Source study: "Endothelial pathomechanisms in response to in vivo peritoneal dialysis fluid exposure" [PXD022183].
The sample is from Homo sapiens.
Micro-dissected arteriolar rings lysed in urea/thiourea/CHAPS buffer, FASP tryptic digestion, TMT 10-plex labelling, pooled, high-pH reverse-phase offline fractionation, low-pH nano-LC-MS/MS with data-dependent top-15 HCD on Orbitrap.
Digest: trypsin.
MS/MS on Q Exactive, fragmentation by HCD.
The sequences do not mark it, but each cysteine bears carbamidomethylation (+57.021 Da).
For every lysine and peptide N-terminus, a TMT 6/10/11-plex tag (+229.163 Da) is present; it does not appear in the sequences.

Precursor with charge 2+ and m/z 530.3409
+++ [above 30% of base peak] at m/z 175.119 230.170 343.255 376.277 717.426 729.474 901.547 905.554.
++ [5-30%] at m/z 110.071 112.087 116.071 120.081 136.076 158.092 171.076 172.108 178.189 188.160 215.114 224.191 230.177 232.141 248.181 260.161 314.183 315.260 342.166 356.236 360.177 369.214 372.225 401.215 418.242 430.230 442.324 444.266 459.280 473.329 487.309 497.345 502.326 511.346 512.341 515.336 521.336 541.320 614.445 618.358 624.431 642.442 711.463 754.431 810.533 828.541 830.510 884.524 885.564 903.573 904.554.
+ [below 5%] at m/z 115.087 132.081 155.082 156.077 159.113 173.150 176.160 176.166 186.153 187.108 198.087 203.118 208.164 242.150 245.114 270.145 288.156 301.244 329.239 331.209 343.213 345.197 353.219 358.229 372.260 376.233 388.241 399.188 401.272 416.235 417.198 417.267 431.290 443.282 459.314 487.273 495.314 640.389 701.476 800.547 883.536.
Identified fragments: tag ion at 230.170, y1 at 175.119, b5 at 729.474, y7 at 717.426, b1 at 343.255, y6 at 618.358, b4 at 642.442, b5-H2O at 711.463, y1-NH3 at 158.092, y2-NH3 at 215.114, b2 at 442.324, a1 at 315.260, precursor-H2O++ at 521.336, immonium R-NH3 at 112.087, b6-H2O at 810.533, y4 at 418.242, y3-NH3 at 314.183, b7 at 885.564, y2 at 232.141, b3-H2O at 511.346, b6 at 828.541, b4-H2O at 624.431, a4 at 614.445, y4-NH3 at 401.215, int(SIS-H2O) at 270.145, a6 at 800.547, y3 at 331.209, a5 at 701.476, int(SIS) at 288.156
Candidate peptides:
1) LVSISVGR | confident
Modified residues: only the fixed ones
Elemental formula: C44[13C]4H87N12[15N]O13
Calculated monoisotopic mass: 1058.6651 Da
Precursor error: +2.0 ppm
Share of listed intensity explained: 45%
Backbone bonds with an ion: 6 of 7
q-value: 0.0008